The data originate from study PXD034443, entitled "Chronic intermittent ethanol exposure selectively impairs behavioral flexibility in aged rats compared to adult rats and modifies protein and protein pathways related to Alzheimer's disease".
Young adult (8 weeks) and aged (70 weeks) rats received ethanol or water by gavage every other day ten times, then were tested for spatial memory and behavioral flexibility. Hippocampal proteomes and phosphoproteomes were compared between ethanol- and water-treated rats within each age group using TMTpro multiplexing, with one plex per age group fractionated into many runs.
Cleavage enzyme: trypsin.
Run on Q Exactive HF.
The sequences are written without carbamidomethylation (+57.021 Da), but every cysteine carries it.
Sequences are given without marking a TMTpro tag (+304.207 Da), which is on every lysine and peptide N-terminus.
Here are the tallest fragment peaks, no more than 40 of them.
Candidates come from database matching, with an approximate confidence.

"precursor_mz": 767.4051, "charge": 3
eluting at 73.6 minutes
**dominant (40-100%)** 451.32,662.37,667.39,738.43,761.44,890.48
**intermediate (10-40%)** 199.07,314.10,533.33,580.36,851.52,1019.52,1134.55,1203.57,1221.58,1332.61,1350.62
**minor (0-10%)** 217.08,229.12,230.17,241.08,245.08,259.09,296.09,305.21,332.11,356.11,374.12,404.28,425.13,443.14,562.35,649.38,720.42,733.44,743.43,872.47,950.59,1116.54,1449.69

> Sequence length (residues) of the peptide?
15 residues in total.

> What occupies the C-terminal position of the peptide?
Lysine, written K.

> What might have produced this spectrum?
VEEVEEDSEVLASEK [0.99]

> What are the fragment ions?
y1 451.32
y2 580.36
y3 667.39
y4 738.43
y5 851.52
y6 950.59
b1 404.28
b2 533.33
b3 662.37
b4 761.44
b5 890.48
b6 1019.52
b7 1134.55
b8 1221.58
b9 1350.62
b10 1449.69
y2-H2O 562.35
y3-H2O 649.38
y4-H2O 720.42
b4-H2O 743.43
b5-H2O 872.47
b7-H2O 1116.54
b8-H2O 1203.57
b9-H2O 1332.61
a4 733.44
internal SE-H2O 199.07
internal SE 217.08
internal EV 229.12
internal EE-H2O 241.08
internal ED 245.08
internal EE 259.09
internal EDS-H2O 314.10
internal EDS 332.11
internal EED-H2O 356.11
internal EED 374.12
cleaved tag 305.21

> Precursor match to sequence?
The calculated m/z comes out at 767.4049, for an error of +0.3 ppm.

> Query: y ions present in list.
y1, y2, y3, y4, y5 and y6.